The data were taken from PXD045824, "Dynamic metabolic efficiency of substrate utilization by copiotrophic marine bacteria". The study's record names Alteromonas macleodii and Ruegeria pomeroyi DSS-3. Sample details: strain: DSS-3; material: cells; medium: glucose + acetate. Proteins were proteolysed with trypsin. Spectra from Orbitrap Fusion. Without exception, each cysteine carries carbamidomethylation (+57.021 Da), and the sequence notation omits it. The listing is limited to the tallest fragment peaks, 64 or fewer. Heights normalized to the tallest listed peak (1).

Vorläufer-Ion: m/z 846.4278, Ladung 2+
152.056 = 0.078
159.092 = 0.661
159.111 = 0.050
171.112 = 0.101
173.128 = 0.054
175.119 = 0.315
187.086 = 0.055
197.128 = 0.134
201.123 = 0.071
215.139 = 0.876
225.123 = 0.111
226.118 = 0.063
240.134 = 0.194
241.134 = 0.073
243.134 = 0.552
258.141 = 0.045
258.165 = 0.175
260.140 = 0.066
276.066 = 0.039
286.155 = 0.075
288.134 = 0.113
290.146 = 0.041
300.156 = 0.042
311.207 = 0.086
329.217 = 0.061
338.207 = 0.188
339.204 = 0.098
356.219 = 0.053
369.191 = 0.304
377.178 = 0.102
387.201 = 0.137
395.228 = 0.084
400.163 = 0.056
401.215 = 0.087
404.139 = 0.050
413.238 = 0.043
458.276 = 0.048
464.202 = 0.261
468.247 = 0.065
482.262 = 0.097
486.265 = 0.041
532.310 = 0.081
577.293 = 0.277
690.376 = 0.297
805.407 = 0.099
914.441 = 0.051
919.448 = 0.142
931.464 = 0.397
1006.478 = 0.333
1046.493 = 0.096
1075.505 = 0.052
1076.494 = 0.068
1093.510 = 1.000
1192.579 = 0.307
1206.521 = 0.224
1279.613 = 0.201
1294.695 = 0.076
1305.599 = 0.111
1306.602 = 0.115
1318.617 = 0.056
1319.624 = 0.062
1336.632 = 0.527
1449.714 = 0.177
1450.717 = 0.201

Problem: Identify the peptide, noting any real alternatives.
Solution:
- EILGSVSSNDILSSDR	confident, 99%

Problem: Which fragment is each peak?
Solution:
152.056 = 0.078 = none
159.092 = 0.661 = none
159.111 = 0.050 = none
171.112 = 0.101 = int(LG)
173.128 = 0.054 = int(LS-28)
175.119 = 0.315 = y1
187.086 = 0.055 = none
197.128 = 0.134 = none
201.123 = 0.071 = int(LS)
215.139 = 0.876 = a2
225.123 = 0.111 = b2-18
226.118 = 0.063 = none
240.134 = 0.194 = none
241.134 = 0.073 = none
243.134 = 0.552 = b2
258.141 = 0.045 = none
258.165 = 0.175 = none
260.140 = 0.066 = none
276.066 = 0.039 = none
286.155 = 0.075 = none
288.134 = 0.113 = none
290.146 = 0.041 = y2
300.156 = 0.042 = none
311.207 = 0.086 = none
329.217 = 0.061 = none
338.207 = 0.188 = b3-18
339.204 = 0.098 = none
356.219 = 0.053 = b3
369.191 = 0.304 = none
377.178 = 0.102 = y3
387.201 = 0.137 = none
395.228 = 0.084 = b4-18
400.163 = 0.056 = none
401.215 = 0.087 = none
404.139 = 0.050 = int(SSND)
413.238 = 0.043 = b4
458.276 = 0.048 = none
464.202 = 0.261 = none
468.247 = 0.065 = none
482.262 = 0.097 = b5-18
486.265 = 0.041 = none
532.310 = 0.081 = none
577.293 = 0.277 = y5
690.376 = 0.297 = y6
805.407 = 0.099 = y7
914.441 = 0.051 = none
919.448 = 0.142 = y8
931.464 = 0.397 = none
1006.478 = 0.333 = y9
1046.493 = 0.096 = none
1075.505 = 0.052 = y10-18
1076.494 = 0.068 = y10-17
1093.510 = 1.000 = y10
1192.579 = 0.307 = y11
1206.521 = 0.224 = none
1279.613 = 0.201 = y12
1294.695 = 0.076 = none
1305.599 = 0.111 = none
1306.602 = 0.115 = none
1318.617 = 0.056 = y13-18
1319.624 = 0.062 = y13-18 M+1
1336.632 = 0.527 = y13
1449.714 = 0.177 = y14
1450.717 = 0.201 = y14 M+1

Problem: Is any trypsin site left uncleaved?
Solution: Zero.